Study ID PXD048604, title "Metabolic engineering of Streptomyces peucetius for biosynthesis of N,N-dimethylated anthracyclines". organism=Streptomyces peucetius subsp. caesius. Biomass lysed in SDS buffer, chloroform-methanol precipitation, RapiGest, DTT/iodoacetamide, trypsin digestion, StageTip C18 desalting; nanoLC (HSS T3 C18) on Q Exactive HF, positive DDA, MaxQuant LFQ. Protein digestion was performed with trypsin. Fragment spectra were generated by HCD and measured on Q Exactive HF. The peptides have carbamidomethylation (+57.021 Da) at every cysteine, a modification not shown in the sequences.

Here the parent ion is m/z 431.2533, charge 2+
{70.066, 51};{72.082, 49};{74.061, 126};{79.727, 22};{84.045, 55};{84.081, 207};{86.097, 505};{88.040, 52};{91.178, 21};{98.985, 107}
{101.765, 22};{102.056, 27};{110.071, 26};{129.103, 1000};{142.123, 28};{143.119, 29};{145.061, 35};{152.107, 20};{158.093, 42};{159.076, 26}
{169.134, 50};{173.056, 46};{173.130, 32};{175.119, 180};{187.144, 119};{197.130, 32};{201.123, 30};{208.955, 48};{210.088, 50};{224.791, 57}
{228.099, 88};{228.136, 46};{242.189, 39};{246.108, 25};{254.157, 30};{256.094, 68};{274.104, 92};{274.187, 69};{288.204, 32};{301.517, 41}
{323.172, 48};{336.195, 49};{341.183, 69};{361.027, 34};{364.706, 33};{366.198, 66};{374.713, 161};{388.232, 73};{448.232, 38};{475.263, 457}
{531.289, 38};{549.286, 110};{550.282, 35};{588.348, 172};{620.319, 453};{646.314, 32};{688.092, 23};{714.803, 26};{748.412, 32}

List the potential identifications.
LKATCIR
Certainty: 99%

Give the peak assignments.
- immonium L/I, 86.097
- y5, 620.319
- immonium K-NH3, 84.081
- y1, 175.119
- y6 2+, 374.713
- immonium T, 74.061
- y4, 549.286
- y6-NH3 2+, 366.198
- y1-NH3, 158.093
- b2, 242.189
- y3, 448.232
- y2, 288.204
- y6, 748.412
Likely also present: DGTISNVR [z=2] - b2 173.056, b3 274.104, y2 274.187, y3 388.232, y4 475.263, y5 588.348